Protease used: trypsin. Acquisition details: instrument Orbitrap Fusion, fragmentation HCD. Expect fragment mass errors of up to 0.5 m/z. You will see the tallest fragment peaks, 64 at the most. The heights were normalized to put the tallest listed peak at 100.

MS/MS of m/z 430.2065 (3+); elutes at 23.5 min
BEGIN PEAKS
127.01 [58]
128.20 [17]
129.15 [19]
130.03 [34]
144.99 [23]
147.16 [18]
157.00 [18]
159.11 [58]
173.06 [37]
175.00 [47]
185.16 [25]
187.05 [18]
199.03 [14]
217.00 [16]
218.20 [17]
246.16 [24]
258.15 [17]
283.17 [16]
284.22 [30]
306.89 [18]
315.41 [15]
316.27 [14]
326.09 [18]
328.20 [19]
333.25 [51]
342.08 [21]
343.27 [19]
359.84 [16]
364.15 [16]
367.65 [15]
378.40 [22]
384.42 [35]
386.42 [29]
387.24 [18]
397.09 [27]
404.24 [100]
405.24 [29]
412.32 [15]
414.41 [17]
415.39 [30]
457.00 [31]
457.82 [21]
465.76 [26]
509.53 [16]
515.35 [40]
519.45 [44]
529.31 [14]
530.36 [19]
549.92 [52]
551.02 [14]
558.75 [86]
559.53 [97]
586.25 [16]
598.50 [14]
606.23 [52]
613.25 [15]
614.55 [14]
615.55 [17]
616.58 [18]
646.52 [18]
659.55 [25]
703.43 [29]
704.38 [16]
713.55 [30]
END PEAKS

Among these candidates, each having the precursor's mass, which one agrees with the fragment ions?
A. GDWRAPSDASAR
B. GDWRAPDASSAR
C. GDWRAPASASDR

Final answer: A, GDWRAPSDASAR.

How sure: high
Fragment matches:
159.11 → immonium W
173.06 → b2
175.00 → y1
246.16 → y2
258.15 → b4++
333.25 → y3
404.24 → y4
405.24 → y4 13C
465.76 → y9++
515.35 → b4
519.45 → y5
558.75 → y10++
586.25 → b5
606.23 → y6
616.58 → y11++
703.43 → y7
704.38 → y7 13C